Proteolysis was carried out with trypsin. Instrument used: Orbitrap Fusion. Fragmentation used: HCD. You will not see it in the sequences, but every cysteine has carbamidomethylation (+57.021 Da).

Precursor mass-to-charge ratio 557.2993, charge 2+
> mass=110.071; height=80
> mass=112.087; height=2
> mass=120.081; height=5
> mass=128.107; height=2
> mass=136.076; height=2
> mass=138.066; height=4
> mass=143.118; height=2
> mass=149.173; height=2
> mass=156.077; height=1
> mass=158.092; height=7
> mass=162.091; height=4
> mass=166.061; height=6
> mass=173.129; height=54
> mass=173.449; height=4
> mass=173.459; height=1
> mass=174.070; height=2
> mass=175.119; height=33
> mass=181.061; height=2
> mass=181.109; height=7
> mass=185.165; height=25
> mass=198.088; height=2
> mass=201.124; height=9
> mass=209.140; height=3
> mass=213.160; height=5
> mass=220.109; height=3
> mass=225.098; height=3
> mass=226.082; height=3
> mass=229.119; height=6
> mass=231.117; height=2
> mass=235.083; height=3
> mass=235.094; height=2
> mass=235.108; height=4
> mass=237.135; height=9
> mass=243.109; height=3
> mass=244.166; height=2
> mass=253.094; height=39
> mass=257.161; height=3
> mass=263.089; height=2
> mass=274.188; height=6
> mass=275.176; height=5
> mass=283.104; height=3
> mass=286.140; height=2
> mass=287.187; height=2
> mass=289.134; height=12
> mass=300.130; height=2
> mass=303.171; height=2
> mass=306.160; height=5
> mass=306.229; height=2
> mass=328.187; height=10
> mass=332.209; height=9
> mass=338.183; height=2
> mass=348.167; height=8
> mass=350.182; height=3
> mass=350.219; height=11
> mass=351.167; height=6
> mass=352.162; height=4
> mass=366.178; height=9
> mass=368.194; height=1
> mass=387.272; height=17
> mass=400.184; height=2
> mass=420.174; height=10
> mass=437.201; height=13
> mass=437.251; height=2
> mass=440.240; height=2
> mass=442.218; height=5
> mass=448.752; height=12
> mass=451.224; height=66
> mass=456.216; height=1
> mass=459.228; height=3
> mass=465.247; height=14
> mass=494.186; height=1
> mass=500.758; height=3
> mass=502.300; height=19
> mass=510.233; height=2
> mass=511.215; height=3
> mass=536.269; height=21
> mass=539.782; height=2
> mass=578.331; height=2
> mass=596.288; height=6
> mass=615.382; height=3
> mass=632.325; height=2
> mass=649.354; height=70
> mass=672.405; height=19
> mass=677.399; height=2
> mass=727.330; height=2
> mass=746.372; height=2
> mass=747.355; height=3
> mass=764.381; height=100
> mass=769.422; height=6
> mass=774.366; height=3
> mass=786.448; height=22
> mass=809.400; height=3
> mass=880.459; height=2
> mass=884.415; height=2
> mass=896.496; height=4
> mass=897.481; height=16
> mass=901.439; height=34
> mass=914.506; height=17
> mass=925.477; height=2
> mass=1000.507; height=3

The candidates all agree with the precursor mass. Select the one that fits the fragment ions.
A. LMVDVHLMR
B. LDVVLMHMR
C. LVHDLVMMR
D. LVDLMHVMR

Option C, LVHDLVMMR.

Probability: 99%
Assigned peaks: imm(H) 110.07, imm(R-NH3) 112.09, y1-NH3 158.09, y1 175.12, a2 185.17, internal VH-CO 209.14, b2 213.16, internal HD-CO 225.10, internal DL 229.12, internal VM 231.12, internal MM-CO 235.09, internal VH 237.14, internal HD 253.09, internal MM 263.09, y2-NH3 289.13, y2 306.16, internal DLV 328.19, b3-H2O 332.21, b3 350.22, internal VHD 352.16, internal HDL 366.18, y3-NH3 420.17, y3 437.20, a4 437.25, y7-H2O 2+ 442.22, y7 2+ 451.22, internal DLVM 459.23, b4 465.25, y8 2+ 500.76, y4 536.27, b5 578.33, y5-NH3 632.33, y5 649.35, b6 677.40, y6-H2O 746.37, y6-NH3 747.36, y6 764.38, y7-NH3 884.42, y7 901.44, y8 1000.51
Probably mixed in: SIQNGIDIVR/2 at m/z 557.81, with b2 201.12, y2 274.19, y3 387.27, y4 502.30, y5 615.38, y6 672.41, y7 786.45, y8 914.51